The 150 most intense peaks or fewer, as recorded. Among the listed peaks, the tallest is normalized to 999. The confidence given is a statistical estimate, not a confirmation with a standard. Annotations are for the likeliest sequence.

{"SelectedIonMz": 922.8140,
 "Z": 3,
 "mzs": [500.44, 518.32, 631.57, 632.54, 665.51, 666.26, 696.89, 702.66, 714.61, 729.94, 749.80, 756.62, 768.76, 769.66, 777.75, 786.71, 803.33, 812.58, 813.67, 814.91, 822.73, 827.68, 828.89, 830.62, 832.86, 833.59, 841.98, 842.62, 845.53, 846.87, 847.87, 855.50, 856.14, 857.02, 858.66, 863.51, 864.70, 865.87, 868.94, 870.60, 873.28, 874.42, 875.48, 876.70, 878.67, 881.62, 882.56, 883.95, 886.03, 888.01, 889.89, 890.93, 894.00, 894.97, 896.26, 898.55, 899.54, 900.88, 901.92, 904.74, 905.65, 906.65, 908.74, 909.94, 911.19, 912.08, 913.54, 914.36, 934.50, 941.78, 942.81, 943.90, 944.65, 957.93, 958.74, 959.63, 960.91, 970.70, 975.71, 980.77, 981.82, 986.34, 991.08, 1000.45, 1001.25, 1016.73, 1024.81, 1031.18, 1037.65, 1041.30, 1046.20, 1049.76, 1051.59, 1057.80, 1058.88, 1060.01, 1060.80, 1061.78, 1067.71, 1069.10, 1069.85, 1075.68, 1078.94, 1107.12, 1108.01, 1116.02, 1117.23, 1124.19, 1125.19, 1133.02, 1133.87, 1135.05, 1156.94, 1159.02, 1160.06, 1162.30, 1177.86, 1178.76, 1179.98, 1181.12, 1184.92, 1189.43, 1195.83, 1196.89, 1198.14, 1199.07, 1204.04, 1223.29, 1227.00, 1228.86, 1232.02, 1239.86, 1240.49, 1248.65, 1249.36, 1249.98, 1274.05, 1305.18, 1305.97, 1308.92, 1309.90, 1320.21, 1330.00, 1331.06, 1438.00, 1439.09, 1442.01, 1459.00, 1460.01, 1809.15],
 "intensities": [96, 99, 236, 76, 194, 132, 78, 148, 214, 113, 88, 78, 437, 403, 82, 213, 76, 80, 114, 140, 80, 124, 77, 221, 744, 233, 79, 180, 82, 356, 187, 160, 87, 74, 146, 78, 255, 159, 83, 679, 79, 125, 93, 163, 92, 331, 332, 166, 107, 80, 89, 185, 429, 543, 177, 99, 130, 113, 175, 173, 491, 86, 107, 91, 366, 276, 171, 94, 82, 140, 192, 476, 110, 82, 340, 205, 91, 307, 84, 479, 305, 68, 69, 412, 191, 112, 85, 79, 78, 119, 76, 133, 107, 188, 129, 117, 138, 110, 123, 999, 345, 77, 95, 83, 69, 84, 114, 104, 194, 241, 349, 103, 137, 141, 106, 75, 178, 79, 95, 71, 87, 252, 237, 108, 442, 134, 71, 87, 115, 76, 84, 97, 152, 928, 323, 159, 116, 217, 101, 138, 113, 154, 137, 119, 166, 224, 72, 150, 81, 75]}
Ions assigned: 518.32 y4; 702.66 y6 +AL; 830.62 y7 +Q; 958.74 y8 +Q; 1057.80 y9 +V; 1159.02 y10 +T; 1330.00 y12 +GN; 665.51 y12^2; 1459.00 y13 +E; 786.71 y14^2 +L; 943.90 y17^2 +VSQ; 1000.45 y18^2 +I; 832.86 y22^3; 1305.18 y23^2 +I; 870.60 y23^3; 768.76 b7; 881.62 b8 +I; 980.77 b9 +V; 1067.71 b10 +S; 1195.83 b11 +Q; 1308.92 b12 +L; 1438.00 b13 +E; 1809.15 b17; 500.44 y4-H2O; 813.67 y7-NH3; 1442.01 y13-NH3; 863.51 b8-H2O; 1049.76 b10-H2O; 631.57 y5 or b6; 894.00 y16^2 or y24^3; 959.63 y8+i; 981.82 b9+i; 1058.88 y9+i; 1160.06 y10+i; 1196.89 b11+i; 1309.90 b12+i; 1331.06 y12+i; 1460.01 y13+i
Putative IDs:
- SAITEEHIVSQLEGNTVQQALENKK, probability 99%
Formula: C117H196N34O43; Intensity explained: 32%; Bonds covered: 15 of 24; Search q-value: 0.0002

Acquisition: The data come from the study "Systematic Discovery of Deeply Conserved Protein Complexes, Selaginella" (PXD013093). Taxonomy: Selaginella moellendorffii. The digesting enzyme was trypsin. MS instrument: Orbitrap Fusion Lumos. Fragment m/z values are accurate only to about 0.5.